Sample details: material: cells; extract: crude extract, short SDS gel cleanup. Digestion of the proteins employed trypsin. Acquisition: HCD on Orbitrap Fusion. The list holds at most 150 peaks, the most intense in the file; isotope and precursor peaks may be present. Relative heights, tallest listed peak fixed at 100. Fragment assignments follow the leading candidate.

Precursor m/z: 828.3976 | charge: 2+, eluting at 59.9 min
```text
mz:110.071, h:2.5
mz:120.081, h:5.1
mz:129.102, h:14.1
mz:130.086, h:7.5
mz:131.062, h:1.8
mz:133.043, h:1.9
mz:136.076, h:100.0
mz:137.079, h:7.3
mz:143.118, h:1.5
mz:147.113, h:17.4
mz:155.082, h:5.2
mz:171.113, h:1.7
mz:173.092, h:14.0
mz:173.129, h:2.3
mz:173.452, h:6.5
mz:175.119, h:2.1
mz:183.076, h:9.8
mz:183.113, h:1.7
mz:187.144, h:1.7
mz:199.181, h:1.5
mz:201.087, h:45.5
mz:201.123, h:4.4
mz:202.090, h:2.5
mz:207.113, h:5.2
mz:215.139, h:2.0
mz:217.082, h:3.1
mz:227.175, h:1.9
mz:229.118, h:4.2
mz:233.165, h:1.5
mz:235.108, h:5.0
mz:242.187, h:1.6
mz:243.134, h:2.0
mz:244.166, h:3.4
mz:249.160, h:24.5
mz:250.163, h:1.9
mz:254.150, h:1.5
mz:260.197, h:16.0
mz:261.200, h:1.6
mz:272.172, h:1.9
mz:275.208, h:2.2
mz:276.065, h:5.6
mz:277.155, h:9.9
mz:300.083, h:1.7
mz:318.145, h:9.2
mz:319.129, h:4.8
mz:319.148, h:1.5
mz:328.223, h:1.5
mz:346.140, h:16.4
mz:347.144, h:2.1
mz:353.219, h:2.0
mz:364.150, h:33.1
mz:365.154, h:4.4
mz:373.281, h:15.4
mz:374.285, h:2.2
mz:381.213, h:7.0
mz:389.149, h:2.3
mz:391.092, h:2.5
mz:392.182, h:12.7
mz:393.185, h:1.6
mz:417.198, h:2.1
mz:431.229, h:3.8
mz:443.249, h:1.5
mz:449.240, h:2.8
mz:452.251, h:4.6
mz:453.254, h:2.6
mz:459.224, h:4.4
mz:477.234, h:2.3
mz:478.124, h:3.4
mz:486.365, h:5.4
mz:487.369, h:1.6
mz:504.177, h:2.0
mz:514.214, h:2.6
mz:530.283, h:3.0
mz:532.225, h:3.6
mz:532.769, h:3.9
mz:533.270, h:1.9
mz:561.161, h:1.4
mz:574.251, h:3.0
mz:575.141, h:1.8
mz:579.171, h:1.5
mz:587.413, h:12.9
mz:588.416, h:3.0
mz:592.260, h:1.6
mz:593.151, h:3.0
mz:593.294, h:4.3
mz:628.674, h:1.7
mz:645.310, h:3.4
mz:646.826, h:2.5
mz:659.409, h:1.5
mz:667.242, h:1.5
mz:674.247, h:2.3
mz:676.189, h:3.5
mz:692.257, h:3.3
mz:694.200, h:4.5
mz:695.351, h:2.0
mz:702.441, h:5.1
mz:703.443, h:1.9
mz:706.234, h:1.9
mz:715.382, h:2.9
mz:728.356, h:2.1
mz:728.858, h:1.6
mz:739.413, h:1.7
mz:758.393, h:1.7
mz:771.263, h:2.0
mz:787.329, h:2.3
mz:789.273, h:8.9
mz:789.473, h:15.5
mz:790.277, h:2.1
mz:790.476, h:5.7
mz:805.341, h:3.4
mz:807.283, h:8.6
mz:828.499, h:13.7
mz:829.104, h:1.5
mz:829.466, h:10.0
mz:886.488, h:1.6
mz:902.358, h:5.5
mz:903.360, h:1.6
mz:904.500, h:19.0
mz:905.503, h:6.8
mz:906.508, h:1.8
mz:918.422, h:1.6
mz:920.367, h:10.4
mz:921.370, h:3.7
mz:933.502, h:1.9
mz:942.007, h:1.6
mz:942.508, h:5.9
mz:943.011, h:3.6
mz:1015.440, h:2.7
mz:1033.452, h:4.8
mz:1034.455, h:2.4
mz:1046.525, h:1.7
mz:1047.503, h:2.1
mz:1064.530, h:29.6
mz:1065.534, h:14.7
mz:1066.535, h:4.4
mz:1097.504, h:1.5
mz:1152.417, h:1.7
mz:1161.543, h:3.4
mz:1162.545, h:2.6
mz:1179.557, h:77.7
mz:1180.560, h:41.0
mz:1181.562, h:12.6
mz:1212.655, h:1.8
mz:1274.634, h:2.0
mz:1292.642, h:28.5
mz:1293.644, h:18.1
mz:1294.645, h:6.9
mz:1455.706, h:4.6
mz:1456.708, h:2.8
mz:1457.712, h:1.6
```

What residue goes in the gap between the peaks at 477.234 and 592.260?
A residue mass of 115.027, that of aspartate (D), matches the observed gap of 115.026.

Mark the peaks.
129.102  y1-H2O
130.086  y1-NH3
133.043  immonium C(cam)
136.076  immonium Y
137.079  immonium Y iso1
147.113  y1
173.092  a2
183.076  b2-H2O
187.144  int TL-CO
199.181  int LL-CO
201.087  b2
201.123  int LD-CO
202.090  b2 iso1
207.113  int AY-CO
215.139  int TL
217.082  int DT
227.175  int LL
229.118  int LD
235.108  int AY
242.187  y2-H2O
249.160  int YL-CO
250.163  int YL-CO iso1
260.197  y2
261.200  y2 iso1
276.065  int DC[+57.0215]
277.155  int YL
328.223  int TLL
346.140  b3-H2O
347.144  b3-H2O iso1
364.150  b3
365.154  b3 iso1
373.281  y3
374.285  y3 iso1
389.149  int LDC[+57.0215]
391.092  int DC[+57.0215]D
392.182  int YLD
393.185  int YLD iso1
417.198  int SDTL
443.249  int DTLL
449.240  a4
459.224  b4-H2O
477.234  b4
478.124  int DC[+57.0215]DS
486.365  y4
487.369  y4 iso1
504.177  int LDC[+57.0215]D
532.769  y9++
533.270  y9++ iso1
574.251  b5-H2O
587.413  y5
588.416  y5 iso1
592.260  b5
646.826  y11++
702.441  y6
703.443  y6 iso1
728.356  y12++
728.858  y12++ iso1
789.473  y7
790.476  y7 iso1
886.488  y8-H2O
904.500  y8
905.503  y8 iso1
906.508  y8 iso2
1046.525  y9-H2O
1047.503  y9-NH3
1064.530  y9
1065.534  y9 iso1
1066.535  y9 iso2
1152.417  b10-H2O
1161.543  y10-H2O
1162.545  y10-H2O iso1
1179.557  y10
1180.560  y10 iso1
1181.562  y10 iso2
1274.634  y11-H2O
1292.642  y11
1293.644  y11 iso1
1294.645  y11 iso2
1455.706  y12
1456.708  y12 iso1
1457.712  y12 iso2

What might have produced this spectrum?
EAYLDC[+57.0215]DSDTLLLK 99%